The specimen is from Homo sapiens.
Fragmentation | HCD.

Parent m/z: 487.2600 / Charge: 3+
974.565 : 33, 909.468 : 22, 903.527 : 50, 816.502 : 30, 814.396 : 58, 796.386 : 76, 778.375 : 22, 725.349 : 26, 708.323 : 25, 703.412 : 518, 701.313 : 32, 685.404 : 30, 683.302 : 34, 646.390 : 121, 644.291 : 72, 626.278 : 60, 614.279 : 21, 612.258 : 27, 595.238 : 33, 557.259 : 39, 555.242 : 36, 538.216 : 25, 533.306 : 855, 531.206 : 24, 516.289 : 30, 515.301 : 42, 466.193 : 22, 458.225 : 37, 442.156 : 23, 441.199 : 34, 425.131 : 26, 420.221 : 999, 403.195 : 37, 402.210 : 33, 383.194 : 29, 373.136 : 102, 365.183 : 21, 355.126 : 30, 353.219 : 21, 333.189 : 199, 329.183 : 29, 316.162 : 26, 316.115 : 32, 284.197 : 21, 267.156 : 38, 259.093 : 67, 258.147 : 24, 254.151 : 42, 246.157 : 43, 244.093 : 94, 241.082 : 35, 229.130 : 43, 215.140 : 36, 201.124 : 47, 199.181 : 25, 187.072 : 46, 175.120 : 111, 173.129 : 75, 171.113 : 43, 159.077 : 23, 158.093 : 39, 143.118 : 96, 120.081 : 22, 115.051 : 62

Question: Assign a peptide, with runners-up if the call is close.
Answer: GGEEIASIGILSSAR
Confidence: high, 90%

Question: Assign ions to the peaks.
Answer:
| m/z | ion |
|---|---|
| 420.221 | y(4) |
| 533.306 | y(5) |
| 703.412 | y(7) |
| 333.189 | y(3) |
| 646.390 | y(6) |
| 175.120 | y(1) |
| 373.136 | b(4) |
| 143.118 | int IG-CO |
| 244.093 | b(3) |
| 796.386 | b(9)-H2O |
| 173.129 | int SI-CO |
| 644.291 | b(7) |
| 259.093 | int EE |
| 115.051 | b(2) |
| 626.278 | b(7)-H2O |
| 814.396 | b(9) |
| 903.527 | y(9) |
| 201.124 | int SI |
| 187.072 | int GE |
| 171.113 | int IG |
| 246.157 | y(2) |
| 229.130 | y(2)-NH3 |
| 557.259 | b(6) |
| 158.093 | y(1)-NH3 |
| 267.156 | y(5)²⁺ |
| 403.195 | y(4)-NH3 |
| 241.082 | int EE-H2O |
| 974.565 | y(10) |
| 402.210 | y(4)-H2O |
| 316.115 | int GEE |
| 685.404 | y(7)-H2O |
| 816.502 | y(8) |
| 355.126 | b(4)-H2O |
| 329.183 | int ASIG |
| 316.162 | y(3)-NH3 |
| 258.147 | int SIG |
| 159.077 | int AS |
| 909.468 | b(10)-H2O |
| 284.197 | int IGI |

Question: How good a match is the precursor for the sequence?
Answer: The m/z should be 487.2632 in theory, so the error is -6.6 ppm.

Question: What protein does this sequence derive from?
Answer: ATPase PAAT (PAAT, Q9H8K7), residues 83 to 97.

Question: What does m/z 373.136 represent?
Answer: That peak, m/z 373.136, is b(4): the first 4 residues (GGEE), charge 1+.

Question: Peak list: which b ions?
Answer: b2, b3, b4, b6, b7 and b9.